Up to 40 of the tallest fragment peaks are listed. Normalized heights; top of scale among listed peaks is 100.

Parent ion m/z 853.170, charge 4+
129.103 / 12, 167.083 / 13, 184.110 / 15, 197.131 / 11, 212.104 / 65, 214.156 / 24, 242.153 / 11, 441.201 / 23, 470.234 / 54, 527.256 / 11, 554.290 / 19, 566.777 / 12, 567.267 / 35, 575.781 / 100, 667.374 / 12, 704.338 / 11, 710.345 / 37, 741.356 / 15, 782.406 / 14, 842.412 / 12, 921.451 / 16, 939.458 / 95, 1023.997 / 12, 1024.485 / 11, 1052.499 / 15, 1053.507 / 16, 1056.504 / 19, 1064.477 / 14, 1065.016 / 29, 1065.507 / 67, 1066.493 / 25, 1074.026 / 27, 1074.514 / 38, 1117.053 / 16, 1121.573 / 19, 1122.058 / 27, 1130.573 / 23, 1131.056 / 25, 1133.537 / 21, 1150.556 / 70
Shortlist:
1. QITDLLDAAGMKYHVYDET[-18.0106]IPNPTDENVHK: very low, 15%
2. QITDLLDAAGMKYHVYD[-18.0106]ETIPNPTDENVHK: very low, 10%
3. QITDLLD[-18.0106]AAGMKYHVYDETIPNPTDENVHK: very low, 5%
4. another sequence or form: moderate, 70%
Neutral mass: 3408.651 Da
Matched peaks (top candidate):
y6	741.356
y7	842.412
y8	939.458
y8++	470.234
y9	1053.507
y9++	527.256
y10	1150.556
y10++	575.781
b2	242.153
b19++	1074.026
b20++	1130.573
y1-H2O	129.103
y8-H2O	921.451
y10-NH3	1133.537
y10-H2O++	566.777
y10-NH3++	567.267
b4-NH3	441.201
b5-NH3	554.290
b6-NH3	667.374
b7-NH3	782.406
b18-NH3++	1023.997
b19-H2O++	1065.016
b19-NH3++	1065.507
b20-H2O++	1121.573
b20-NH3++	1122.058
a2	214.156
internal-PN-CO	184.110
internal-T[-18.0106]I	197.131
internal-PN	212.104

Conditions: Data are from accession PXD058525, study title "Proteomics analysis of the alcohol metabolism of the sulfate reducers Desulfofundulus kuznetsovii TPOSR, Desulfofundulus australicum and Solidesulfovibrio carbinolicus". Sample details: material: cells; genotype: wild type; treatment: electron donor: methanol; dose: 20 mM; medium: sulfate basal medium with cobalt and vitamin B12; time: mid-exponential phase. Digestion was done with trypsin. Measured on Orbitrap Exploris 480 (HCD).